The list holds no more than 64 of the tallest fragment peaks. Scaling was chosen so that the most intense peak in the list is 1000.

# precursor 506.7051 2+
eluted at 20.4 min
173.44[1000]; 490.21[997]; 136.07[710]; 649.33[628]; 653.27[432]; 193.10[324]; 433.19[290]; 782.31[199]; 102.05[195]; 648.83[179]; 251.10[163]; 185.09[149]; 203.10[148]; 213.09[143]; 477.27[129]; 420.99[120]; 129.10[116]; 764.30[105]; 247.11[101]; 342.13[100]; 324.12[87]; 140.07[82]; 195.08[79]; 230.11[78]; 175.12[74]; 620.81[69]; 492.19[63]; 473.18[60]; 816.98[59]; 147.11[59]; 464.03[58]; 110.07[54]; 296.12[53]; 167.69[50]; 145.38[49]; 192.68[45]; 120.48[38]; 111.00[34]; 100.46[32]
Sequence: ETEYGPC[Carboxymethyl]R
Reliability: almost certain
PTMs: carboxymethylation on C7
Formula: C41H61N11O17S
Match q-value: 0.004
Source protein: Insulin-like growth factor-binding protein 3 (IGFBP3, P17936)
Location: 207-214
Taxon: Homo sapiens
Order not fixed by the main ion series: E1-T2, P6-C7
Annotated peaks: a1+ (102.05) | Imm-Y (136.07) | y1+ (175.12) | a2+ (203.10) | b2-H2O+ (213.09) | b3-H2O+ (342.13) | y3+ (433.19) | y4-NH3+ (473.18) | y4+ (490.21) | y5+ (653.27) | y6-H2O+ (764.30) | y6+ (782.31)

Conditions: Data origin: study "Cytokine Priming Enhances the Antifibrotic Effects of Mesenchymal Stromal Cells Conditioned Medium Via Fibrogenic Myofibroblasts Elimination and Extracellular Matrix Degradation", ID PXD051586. organism=Homo sapiens. Experimental condition: strain: adipose-derived mesenchymal stromal cells; material: conditioned medium; treatment: none (resting); extract: proteins retained on 3 kDa filter. Proteins were proteolysed with trypsin. Instrument: Orbitrap Fusion.